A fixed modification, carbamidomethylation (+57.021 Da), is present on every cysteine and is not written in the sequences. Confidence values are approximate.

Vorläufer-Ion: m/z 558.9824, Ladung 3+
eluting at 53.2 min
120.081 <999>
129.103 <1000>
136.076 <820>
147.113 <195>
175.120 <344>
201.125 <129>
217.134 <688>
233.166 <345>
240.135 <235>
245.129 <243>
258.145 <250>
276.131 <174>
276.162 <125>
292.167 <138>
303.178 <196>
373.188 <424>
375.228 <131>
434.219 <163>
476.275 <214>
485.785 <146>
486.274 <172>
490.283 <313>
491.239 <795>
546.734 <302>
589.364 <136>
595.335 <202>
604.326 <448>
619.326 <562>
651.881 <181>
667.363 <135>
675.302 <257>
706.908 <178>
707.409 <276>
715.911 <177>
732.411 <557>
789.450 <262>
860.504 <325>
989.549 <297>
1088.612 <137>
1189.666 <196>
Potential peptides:
#1 PFQLTVEKLEMALR 99%
PTMs: none; Formula: C76H127N19O21S; Calculated mass: 1673.9175 Da; Precursor mass error: +4.7 ppm; Matched intensity: 56%; Cleavages seen: 11 of 13; From protein: 1-aminocyclopropane-1-carboxylate synthase-like protein 1 (ACCS, Q96QU6); Position in protein: 226-239; Protein's organism: Homo sapiens
Assignments:
120.08 F immonium
175.12 y1
201.13 int TV
217.13 a2
240.14 int EK-H2O
245.13 b2
258.15 int EK
373.19 b3
486.27 b4
490.28 y4
595.34 y10²⁺
619.33 y5
651.88 y11²⁺
706.91 y12-H2O²⁺
707.41 y12-H2O²⁺ M+1
715.91 y12²⁺
732.41 y6
789.45 y13²⁺
860.50 y7
989.55 y8
1088.61 y9
1189.67 y10

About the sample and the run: The sample was obtained from Homo sapiens. For digestion, trypsin was used. How were the ions fragmented? By HCD.